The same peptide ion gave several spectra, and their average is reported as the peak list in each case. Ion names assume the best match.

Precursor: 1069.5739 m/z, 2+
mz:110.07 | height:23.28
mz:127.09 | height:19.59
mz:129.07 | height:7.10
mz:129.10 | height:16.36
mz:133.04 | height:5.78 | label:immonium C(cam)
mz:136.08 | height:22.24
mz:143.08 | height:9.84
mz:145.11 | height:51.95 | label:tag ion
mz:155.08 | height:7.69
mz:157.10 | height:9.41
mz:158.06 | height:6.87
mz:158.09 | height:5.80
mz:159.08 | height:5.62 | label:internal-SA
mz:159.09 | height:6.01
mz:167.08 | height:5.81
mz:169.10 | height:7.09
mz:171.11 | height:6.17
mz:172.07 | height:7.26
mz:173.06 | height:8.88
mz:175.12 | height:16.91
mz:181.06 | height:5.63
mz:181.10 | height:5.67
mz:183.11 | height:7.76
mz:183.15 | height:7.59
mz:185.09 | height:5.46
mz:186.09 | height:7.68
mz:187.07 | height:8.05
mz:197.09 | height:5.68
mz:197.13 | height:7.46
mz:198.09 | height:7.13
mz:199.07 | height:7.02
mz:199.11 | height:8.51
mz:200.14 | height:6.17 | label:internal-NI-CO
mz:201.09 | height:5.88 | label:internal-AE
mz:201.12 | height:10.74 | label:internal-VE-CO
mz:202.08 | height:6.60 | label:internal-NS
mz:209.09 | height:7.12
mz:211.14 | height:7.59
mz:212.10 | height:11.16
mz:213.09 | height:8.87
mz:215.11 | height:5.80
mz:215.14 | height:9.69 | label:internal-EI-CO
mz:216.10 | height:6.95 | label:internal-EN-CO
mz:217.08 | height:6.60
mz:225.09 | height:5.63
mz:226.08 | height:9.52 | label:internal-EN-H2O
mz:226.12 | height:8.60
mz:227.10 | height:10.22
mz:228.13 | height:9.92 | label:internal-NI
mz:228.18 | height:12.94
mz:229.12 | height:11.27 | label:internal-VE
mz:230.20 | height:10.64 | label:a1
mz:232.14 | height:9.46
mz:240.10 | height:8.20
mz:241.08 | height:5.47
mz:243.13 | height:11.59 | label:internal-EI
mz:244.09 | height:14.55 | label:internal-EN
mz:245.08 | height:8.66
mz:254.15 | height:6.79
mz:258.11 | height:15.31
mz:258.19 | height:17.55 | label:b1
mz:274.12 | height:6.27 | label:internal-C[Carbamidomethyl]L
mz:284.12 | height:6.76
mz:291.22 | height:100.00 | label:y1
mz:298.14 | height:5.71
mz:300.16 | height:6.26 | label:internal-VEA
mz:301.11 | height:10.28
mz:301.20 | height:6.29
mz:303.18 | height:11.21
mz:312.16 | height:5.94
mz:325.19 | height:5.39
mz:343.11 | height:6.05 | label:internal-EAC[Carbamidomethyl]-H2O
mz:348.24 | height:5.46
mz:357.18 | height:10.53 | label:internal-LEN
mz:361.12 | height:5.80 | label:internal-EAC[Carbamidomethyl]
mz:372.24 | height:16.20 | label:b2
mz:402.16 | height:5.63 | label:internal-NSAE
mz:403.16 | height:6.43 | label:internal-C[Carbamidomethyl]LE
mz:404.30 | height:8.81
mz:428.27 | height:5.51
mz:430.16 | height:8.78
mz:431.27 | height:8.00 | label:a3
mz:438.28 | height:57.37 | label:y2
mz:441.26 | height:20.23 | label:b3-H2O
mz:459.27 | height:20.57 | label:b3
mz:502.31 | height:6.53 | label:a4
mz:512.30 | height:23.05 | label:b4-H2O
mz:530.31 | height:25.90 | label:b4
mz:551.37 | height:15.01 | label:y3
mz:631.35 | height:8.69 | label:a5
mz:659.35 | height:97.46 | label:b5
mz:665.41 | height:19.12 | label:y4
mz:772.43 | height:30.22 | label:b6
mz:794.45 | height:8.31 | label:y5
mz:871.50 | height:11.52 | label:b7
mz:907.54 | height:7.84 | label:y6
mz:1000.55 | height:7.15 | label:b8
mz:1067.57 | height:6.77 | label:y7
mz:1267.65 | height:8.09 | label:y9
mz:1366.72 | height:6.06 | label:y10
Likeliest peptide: [iTRAQ4plex]-INSAEIVEAC[Carbamidomethyl]LENIFK[iTRAQ4plex]
Reliability: 99%
Elemental formula: C89[13C]6H156N22[15N]2O29S | Calculated mass: 2137.1333 Da

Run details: Organism of origin: Plasmodium falciparum. Fragmentation mode: HCD.